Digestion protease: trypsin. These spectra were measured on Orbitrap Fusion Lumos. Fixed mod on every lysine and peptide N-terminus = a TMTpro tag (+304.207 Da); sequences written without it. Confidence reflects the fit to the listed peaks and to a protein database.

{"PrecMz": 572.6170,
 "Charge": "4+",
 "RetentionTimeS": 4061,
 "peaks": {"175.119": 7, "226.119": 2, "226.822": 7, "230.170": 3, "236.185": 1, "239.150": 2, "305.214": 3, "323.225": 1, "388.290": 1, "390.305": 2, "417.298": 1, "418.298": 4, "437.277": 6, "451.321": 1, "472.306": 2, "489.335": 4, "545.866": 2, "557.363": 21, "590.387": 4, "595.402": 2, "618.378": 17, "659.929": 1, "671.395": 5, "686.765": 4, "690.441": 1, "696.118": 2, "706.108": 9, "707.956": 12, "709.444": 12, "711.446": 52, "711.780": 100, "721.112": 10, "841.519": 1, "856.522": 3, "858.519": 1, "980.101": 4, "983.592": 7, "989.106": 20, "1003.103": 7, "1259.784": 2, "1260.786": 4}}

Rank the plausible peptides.
IAEVRPQVSGIILKR [high]

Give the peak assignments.
ion	m/z
y1	175.119
whole tag	305.214
a1	390.305
y4 2+	417.298
b1	418.298
b5 2+	437.277
y10 3+	472.306
b2	489.335
y7 2+	545.866
y12 3+	557.363
a3	590.387
y8 2+	595.402
b3	618.378
b10 2+	671.395
y10 2+	707.956
b5-NH3	856.522

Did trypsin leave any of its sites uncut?
The peptide has 1, after K14.